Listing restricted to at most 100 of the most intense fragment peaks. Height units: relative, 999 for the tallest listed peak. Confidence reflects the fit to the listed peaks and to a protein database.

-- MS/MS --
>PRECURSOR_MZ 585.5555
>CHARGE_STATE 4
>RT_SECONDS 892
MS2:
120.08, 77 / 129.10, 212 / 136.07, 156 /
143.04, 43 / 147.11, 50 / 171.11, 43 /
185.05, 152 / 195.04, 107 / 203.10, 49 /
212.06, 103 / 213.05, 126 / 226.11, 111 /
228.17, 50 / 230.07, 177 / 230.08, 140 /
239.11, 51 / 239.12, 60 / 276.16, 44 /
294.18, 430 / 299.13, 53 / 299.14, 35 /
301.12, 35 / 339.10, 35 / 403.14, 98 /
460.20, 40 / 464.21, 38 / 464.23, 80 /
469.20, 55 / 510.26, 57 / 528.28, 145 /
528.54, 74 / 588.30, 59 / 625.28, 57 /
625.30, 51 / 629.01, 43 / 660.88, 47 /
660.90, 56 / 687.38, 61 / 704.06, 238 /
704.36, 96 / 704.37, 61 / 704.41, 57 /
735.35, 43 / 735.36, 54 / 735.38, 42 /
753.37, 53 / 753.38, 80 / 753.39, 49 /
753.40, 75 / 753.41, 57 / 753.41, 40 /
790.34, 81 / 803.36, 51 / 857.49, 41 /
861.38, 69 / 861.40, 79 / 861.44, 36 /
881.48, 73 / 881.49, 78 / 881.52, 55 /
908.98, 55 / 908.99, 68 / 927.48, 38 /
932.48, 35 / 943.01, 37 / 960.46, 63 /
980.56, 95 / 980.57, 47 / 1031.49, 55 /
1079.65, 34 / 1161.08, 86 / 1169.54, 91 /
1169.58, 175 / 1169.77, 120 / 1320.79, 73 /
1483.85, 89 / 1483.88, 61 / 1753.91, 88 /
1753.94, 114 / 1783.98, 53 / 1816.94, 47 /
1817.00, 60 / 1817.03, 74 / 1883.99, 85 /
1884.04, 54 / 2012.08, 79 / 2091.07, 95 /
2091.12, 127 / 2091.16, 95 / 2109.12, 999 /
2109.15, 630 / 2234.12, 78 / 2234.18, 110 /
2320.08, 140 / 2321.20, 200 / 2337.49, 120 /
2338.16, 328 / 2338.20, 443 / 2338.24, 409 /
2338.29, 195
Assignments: 294.18 -> y2 | 704.06 -> y18+++ | 136.07 -> immonium Y | 528.28 -> y18++++ | 230.08 -> b2 | 213.05 -> b2-NH3 | 212.06 -> b2-H2O | 980.56 -> y8 | 1483.85 -> y13 | 753.38 -> y6 | 120.08 -> immonium F | 528.54 -> y18++++ isotope | 881.48 -> y7 | 1320.79 -> y12 | 510.26 -> y4 | 625.28 -> y5 | 735.36 -> y6-H2O | 1783.98 -> y15 | 147.11 -> y1 | 660.88 -> y12++ | 629.01 -> y16+++ | 943.01 -> y16++ | 299.14 -> a3 | 1079.65 -> y9
Best match: DNPQTHYYAVAVVKKDTDFK, firm, 99%
Modifications: none | Theoretical neutral mass: 2338.1594 Da | Precursor mass error: +14.3 ppm | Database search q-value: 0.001 | Taxon: Bos taurus | Neutral mass: 2338.193 Da | Residues whose order the peaks leave open: D1-N2, P3-Q4, H6-Y7, A9-A11, T17-D18

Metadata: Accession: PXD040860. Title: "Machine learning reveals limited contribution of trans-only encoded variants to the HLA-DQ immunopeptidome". organism=Homo sapiens. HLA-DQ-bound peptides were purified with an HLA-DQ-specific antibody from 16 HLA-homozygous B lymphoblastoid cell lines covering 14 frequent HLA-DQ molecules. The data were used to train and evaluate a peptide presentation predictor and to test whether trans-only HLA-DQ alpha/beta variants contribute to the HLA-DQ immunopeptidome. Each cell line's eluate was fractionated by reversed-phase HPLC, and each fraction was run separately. Sample details: run type: fraction series; strain: IHW09075; material: HLA-homozygous B lymphoblastoid cells; medium: RPMI with 15% fetal bovine serum and sodium pyruvate; extract: HLA-DQ-bound peptides (SPVL3 antibody affinity eluate); fraction: RP-HPLC fraction 20. Protease treatment was omitted before the peptides were measured. Measured on TripleTOF 5600.